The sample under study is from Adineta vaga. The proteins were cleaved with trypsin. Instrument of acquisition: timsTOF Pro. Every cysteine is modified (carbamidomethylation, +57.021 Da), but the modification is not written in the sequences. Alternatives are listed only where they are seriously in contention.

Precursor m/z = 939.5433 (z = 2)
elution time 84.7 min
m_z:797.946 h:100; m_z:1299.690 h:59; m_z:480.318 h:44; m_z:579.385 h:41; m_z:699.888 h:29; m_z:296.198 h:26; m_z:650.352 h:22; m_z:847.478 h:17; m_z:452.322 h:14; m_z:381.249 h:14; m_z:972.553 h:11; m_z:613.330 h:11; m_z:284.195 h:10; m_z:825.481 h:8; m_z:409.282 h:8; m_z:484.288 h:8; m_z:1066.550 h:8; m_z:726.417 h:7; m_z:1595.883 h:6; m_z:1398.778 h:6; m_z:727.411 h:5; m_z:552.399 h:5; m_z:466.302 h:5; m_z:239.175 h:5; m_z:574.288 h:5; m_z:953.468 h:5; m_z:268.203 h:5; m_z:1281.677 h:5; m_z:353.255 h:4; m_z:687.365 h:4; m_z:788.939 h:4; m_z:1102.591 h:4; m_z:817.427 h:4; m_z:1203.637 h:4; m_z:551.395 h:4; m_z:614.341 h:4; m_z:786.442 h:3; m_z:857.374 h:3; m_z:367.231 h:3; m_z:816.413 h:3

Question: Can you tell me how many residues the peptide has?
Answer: It has 17 residues.

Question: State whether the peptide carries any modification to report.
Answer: No, none to report.

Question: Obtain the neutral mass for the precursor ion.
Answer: M = (m/z − 1.00728) × 2 = 1877.072 Da.

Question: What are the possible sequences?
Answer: LAVPVVPTEFVLEHLSK
Match probability: 0.99

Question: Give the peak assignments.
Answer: 284.195 -> b3 | 296.198 -> internal VPV | 353.255 -> a4 | 367.231 -> internal AVPV | 381.249 -> b4 | 452.322 -> a5 | 480.318 -> b5 | 484.288 -> y4 | 551.395 -> a6 | 574.288 -> internal PTEFV | 579.385 -> b6 | 613.330 -> y5 | 650.352 -> y11++ | 699.888 -> y12++ | 726.417 -> y6 | 788.939 -> y14-H2O++ | 797.946 -> y14++ | 825.481 -> y7 | 847.478 -> y15++ | 972.553 -> y8 | 1281.677 -> y11-H2O | 1299.690 -> y11 | 1398.778 -> y12

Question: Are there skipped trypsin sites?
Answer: It has none.

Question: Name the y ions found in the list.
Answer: y4, y5, y6, y7, y8, y11, y12, y14 and y15.